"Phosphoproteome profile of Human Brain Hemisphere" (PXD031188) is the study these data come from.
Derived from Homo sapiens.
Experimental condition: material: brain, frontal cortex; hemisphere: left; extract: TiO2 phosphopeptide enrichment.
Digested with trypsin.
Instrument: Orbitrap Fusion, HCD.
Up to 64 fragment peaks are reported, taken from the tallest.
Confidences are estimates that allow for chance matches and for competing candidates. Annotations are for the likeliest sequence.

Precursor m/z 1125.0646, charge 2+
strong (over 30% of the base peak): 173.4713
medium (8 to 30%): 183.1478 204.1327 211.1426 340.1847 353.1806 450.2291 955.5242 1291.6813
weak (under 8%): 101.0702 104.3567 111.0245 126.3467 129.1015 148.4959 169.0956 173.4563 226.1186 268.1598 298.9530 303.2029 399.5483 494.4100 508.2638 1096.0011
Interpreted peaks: 204.1327 -> y2 +GK | 303.2029 -> y3 +V | 955.5242 -> y11 | 353.1806 -> b3 +[Gln->pyro-Glu]-QLQ | 450.2291 -> b4 +P | 129.1015 -> y1-H2O | 1291.6813 -> y15-H3PO4 | 340.1847 -> int. PLE | 101.0702 -> imm(Q)
Likeliest peptide: [Gln->pyro-Glu]-QLQPAPLEPLGS[Phospho]PDAGLGAAVGK
Confidence: 90%
Modifications: cyclisation to pyroglutamate on the N-terminus and phosphorylation on S12 | Chemical formula: C97H158N25O34P | Backbone bonds with an ion: 5 of 22 | Neutral mass: 2248.115 Da | Order taken from the database: Q1-Q3, A5-S12, P13-A20, G22-K23